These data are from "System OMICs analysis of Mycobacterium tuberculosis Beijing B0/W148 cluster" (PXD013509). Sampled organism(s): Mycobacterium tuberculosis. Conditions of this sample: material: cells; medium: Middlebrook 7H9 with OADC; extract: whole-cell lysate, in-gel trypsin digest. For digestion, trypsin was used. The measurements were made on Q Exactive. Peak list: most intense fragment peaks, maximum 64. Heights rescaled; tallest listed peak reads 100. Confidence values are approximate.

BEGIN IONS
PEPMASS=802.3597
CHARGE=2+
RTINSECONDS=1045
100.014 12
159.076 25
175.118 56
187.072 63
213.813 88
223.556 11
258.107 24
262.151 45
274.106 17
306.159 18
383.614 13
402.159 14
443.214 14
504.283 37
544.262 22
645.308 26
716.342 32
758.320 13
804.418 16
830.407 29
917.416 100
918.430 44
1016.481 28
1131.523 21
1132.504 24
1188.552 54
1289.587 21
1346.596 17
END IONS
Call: GEAGTGDVSNATTHMR
Conf.: firm, 99%
Mods: none
Formula: C62H102N22O26S
Calculated mass: 1602.7056 Da
Backbone bonds with an ion: 14 of 15
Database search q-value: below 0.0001
Protein: Pyridoxal 5'-phosphate synthase subunit PdxS (pdxS, P9WII9)
Protein positions: 155-170
Organism: Mycobacterium tuberculosis
Observed mass: 1602.705 Da
Assigned peaks:
917.416 y8
187.072 b2
175.118 y1
1188.552 y11
716.342 y6
830.407 y7
1016.481 y9
645.308 y5
159.076 a2
258.107 b3
544.262 y4
1289.587 y12
1131.523 y10
306.159 y2
1346.596 y13
443.214 y3